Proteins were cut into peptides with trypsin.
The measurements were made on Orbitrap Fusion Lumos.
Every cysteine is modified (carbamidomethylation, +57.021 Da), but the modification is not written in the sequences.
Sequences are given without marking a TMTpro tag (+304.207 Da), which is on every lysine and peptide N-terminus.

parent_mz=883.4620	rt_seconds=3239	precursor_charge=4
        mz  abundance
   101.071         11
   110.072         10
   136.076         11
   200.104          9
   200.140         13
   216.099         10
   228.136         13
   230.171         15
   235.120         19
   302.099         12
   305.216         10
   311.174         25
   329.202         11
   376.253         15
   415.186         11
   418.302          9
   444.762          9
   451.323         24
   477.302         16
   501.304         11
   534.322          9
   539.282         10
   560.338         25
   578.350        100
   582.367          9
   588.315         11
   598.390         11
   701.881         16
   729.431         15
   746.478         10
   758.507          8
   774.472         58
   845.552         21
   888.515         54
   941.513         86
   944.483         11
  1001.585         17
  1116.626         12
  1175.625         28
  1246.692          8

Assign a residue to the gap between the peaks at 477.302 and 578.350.
The interval measures 101.048 and matches threonine (T), residue mass 101.048.

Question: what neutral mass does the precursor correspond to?
The neutral mass is 3529.819 Da, from (m/z − 1.00728) × 4.

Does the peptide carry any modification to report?
No reportable modification.

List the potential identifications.
ATTPVNIDSQAQLADDILNAPHPDMFK
How sure: strong

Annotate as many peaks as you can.
578.35,b3+
941.51,y5+
774.47,b5+
888.52,b6+
1175.63,y7+
311.17,int(PVN)
560.34,b3-H2O+
451.32,y1+
235.12,int(PH)
477.30,b2+
729.43,y3+
376.25,b1+
200.14,int(NI-CO)
228.14,int(NI)
1116.63,b8+
302.10,int(ADD)
101.07,Q immonium
944.48,y14++
588.32,y7++
598.39,y2+
415.19,int(LADD)
305.22,intact tag
110.07,H immonium
539.28,int(PVNID)
746.48,a5+
216.10,int(SQ)
200.10,int(QA)